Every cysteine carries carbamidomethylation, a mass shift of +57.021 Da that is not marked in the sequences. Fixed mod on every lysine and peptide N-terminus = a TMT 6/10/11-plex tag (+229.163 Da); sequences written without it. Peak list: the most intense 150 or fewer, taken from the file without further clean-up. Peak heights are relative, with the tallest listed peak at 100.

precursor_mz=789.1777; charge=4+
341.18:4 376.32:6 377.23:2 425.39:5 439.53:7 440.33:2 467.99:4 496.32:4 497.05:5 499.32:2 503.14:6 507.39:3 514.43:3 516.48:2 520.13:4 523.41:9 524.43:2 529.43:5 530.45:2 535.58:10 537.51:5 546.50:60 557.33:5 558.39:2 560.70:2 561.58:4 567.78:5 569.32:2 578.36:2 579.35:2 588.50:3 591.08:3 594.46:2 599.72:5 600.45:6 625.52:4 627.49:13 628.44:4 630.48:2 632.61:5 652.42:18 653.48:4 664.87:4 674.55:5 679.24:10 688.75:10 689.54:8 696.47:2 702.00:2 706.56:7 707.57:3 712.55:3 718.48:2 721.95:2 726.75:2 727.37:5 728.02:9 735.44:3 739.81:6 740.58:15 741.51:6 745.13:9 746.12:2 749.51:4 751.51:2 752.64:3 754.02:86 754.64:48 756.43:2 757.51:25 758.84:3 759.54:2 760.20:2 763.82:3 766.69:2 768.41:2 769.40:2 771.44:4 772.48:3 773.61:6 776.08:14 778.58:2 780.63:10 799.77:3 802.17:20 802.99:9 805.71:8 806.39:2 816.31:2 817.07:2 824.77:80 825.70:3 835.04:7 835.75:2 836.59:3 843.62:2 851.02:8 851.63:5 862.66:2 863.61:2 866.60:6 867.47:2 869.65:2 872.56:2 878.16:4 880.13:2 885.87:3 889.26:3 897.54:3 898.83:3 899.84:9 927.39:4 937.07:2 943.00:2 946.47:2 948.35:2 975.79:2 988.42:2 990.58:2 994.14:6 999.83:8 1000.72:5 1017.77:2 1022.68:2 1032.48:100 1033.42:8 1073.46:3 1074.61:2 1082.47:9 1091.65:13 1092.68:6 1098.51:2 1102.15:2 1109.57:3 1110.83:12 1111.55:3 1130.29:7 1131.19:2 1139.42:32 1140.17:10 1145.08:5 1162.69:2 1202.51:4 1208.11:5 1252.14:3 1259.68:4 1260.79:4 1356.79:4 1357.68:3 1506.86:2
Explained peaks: y2 +M(+15.99)K (523.41), y3 +E (652.42), y4 +V (751.51), y5 +D (866.60), y7 +PQ (1091.65), y7++ (546.50), y9 +PA (1259.68), y10 +P (1356.79), y10++ (679.24), y12++ +PP (776.08), y13++ +P (824.77), b11++ (754.02), b14++ +PPP (899.84), b17++ +PPA (1032.48), b11-H2O++ (745.13), y2 iso1 (524.43), y3 iso1 (653.48), y5 iso1 (867.47), y7 iso1 (1092.68), y9 iso1 (1260.79), y10 iso1 (1357.68)
Candidate: AKPPPGGGEQEPPPPPAPQDVEM(+15.99)K, 99%
PTMs: oxidation on M23; Chemical formula: C132[13C]12H228N31[15N]3O42S; Explained intensity: 42%; Bonds covered: 9 of 23; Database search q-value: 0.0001; Protein: 26S proteasome non-ATPase regulatory subunit 3 (PSMD3, O43242); Neutral mass: 3152.682 Da; Order taken from the database: A1-E11, P16-A17, P18-Q19, M23-K24

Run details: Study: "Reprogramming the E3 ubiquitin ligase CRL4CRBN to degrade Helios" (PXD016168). The sample is from Homo sapiens. Recorded for this sample: run type: fraction series; strain: Jurkat; material: cells; health: T-cell acute lymphoblastic leukemia cell line; time: 4 hours; tmt channels: vehicle (DMSO) x3, ALV1 1 µM, ALV2 1 µM; fraction: 21. Proteins were proteolysed with trypsin. The peptide ions were fragmented by CID; the mass spectrometer was Orbitrap Fusion Lumos. Fragment masses are of low resolution, good to about 0.5 m/z.